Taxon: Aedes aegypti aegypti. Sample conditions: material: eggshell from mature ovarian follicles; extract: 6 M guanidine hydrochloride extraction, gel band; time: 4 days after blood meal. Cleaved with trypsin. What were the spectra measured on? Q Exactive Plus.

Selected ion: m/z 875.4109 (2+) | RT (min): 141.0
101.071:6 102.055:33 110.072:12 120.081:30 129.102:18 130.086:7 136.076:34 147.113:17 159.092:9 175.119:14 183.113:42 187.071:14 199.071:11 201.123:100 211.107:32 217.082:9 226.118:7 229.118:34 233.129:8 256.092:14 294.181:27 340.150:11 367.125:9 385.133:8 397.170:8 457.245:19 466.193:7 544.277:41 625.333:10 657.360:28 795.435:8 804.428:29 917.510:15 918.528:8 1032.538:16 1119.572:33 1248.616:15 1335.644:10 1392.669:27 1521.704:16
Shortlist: {"EVEGSESDLFLSYFK": "high, 99%"}
Modified residues: none | Formula: C80H116N16O28 | Error: -4.1 ppm | Matched intensity: 79% | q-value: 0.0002 | Neutral mass: 1748.807 Da | Order taken from the database: E1-V2
Peak labels: 102.055 [a(1)], 120.081 [imm F], 129.102 [y(1)-H2O], 130.086 [y(1)-NH3], 136.076 [imm Y], 147.113 [y(1)], 187.071 [internal-EG], 199.071 [internal-SE-H2O], 201.123 [a(2)], 211.107 [b(2)-H2O], 217.082 [internal-SE], 229.118 [b(2)], 294.181 [y(2)], 340.150 [b(3)-H2O], 397.170 [b(4)-H2O], 457.245 [y(3)], 544.277 [y(4)], 657.360 [y(5)], 804.428 [y(6)], 917.510 [y(7)], 1032.538 [y(8)], 1119.572 [y(9)], 1248.616 [y(10)], 1335.644 [y(11)], 1392.669 [y(12)], 1521.704 [y(13)]